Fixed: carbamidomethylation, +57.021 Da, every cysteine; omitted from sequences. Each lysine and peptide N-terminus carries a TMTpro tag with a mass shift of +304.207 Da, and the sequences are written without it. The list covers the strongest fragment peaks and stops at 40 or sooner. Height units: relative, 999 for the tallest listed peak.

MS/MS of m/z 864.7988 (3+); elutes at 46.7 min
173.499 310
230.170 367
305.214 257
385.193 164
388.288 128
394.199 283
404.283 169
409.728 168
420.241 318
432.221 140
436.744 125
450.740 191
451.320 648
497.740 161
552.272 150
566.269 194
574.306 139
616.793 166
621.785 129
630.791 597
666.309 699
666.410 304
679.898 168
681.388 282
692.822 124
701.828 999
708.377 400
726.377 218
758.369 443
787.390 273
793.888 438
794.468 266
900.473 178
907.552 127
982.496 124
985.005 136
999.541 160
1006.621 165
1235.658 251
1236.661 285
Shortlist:
  QYCHTHEAALAVIQSQK: very high, 99%
Modified residues: only the fixed ones; Precursor error: -1.1 ppm; Share of listed intensity explained: 51%; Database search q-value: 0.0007; From protein: C-type lectin domain family 2 member L (Clec2l, Q0ZCA7); Protein positions: 123-139; Protein's organism: Rattus norvegicus; Stretches of unproven order: Q1-T5, S15-Q16
Peak identities: {"whole tag": 305.214, "y1": 451.320, "b5(2+)": 497.740, "b6(2+)": 566.269, "b7-18(2+)": 621.785, "b7(2+)": 630.791, "b8(2+)": 666.309, "y3": 666.410, "b9-18(2+)": 692.822, "b9(2+)": 701.828, "b10(2+)": 758.369, "b11(2+)": 793.888, "y4": 794.468, "y5": 907.552, "y6": 1006.621}

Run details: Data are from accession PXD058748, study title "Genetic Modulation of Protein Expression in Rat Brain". In terms of species, the sample is from Rattus norvegicus. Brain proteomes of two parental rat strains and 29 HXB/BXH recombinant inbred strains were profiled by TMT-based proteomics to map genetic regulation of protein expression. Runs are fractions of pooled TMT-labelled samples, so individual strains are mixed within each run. Proteolysis was carried out with trypsin. The fragmentation method was HCD, and the measurements were made on Orbitrap Fusion.